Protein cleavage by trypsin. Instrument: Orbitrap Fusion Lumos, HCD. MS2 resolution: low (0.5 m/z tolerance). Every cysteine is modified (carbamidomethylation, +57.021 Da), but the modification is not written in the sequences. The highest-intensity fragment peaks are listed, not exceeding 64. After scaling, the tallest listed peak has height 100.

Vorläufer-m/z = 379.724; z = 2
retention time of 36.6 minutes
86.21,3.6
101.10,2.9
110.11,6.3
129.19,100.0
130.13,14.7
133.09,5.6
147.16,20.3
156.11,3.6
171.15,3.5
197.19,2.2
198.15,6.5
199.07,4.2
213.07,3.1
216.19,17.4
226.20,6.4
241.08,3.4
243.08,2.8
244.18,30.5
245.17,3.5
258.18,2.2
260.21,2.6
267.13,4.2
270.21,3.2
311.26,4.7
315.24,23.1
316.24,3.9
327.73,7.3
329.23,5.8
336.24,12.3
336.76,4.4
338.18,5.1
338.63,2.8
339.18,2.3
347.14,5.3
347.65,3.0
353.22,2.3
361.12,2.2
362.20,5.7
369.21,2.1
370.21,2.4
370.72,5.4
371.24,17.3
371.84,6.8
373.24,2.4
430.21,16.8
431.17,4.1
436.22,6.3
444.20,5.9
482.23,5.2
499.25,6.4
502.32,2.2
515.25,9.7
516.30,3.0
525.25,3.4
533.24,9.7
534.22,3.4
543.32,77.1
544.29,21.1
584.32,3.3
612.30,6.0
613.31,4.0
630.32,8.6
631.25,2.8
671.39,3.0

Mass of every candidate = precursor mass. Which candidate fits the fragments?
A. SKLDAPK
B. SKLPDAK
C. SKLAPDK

Option A, SKLDAPK.

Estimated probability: 99%
Annotation:
y(1) 147.16
y(2) 244.18
y(3) 315.24
y(4) 430.21
y(5) 543.32
y(6) 671.39
y(6)(2+) 336.24
b(2) 216.19
b(3) 329.23
b(4) 444.20
b(5) 515.25
b(6) 612.30
y(1)-H2O 129.19
y(2)-H2O 226.20
b(2)-H2O 198.15
b(3)-H2O 311.26
y(4) isotope 431.17
b(5) isotope 516.30
y(5) isotope 544.29